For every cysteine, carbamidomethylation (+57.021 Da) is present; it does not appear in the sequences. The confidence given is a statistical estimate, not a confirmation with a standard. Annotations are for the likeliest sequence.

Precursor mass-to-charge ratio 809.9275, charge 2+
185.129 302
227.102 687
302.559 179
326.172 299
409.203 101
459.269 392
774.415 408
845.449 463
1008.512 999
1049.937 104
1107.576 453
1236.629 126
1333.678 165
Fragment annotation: y5 459.269; y10 1008.512; y11 +V 1107.576; y12 +E 1236.629; y13 +P 1333.678; b2 +LA 185.129; b7 774.415; b8 +A 845.449; PE internal 227.102; PEV internal 326.172
Peptide: LATPEVYATVDAAAAR (99%)
Modifications: none
Formula: C71H115N19O24
Calculated mass: 1617.8362 Da
Precursor mass error: +2.6 ppm
Share of listed intensity explained: 92%
Cleavages seen: 8 of 15
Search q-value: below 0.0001
Precursor neutral mass: 1617.840 Da
Order not shown by the fragments: L1-A2, T9-D11, A12-R16

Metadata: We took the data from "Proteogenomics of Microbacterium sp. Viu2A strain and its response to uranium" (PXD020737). Sample source (organism): Microbacterium sp. Sample details: strain: Viu2A. The proteins had been digested by trypsin. Measured on Q Exactive HF.